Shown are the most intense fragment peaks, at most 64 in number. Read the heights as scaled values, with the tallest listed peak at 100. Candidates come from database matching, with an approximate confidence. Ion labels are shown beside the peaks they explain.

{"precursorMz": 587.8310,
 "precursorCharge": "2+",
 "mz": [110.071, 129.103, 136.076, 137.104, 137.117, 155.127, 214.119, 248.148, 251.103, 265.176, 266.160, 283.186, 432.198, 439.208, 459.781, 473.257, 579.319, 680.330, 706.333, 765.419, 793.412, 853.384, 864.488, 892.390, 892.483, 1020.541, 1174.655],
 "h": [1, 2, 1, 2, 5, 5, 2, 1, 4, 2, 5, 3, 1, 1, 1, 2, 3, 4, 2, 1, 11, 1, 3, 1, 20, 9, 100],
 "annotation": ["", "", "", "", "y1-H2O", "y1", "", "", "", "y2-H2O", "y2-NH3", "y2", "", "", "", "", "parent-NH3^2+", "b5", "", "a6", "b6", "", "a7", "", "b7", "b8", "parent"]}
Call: ENWNK[+8.0142]LVQK[+8.0142]
Estimated confidence: 99%
Modifications: a heavy SILAC label on K5 and a heavy SILAC label on K9
Formula: C40[13C]12H83N11[15N]4O15
Share of listed intensity explained: 88%
Backbone bonds with an ion: 4 of 8
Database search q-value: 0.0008
Source protein: Leucyl-cystinyl aminopeptidase (LNPEP, Q9UIQ6)
Location: 947-955
Order taken from the database: E1-K5

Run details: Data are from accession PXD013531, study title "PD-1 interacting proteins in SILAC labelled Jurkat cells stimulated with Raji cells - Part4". Taxon: Homo sapiens. Conditions of this sample: strain: Jurkat T cells with heavy-labelled Raji B cells; material: PD-1-OST affinity-purified complexes from cell lysate; extract: Strep-Tactin affinity purification. The protease used was trypsin. Spectra from Orbitrap Fusion Lumos. The software merged each recognised isotope cluster into one peak at charge 1.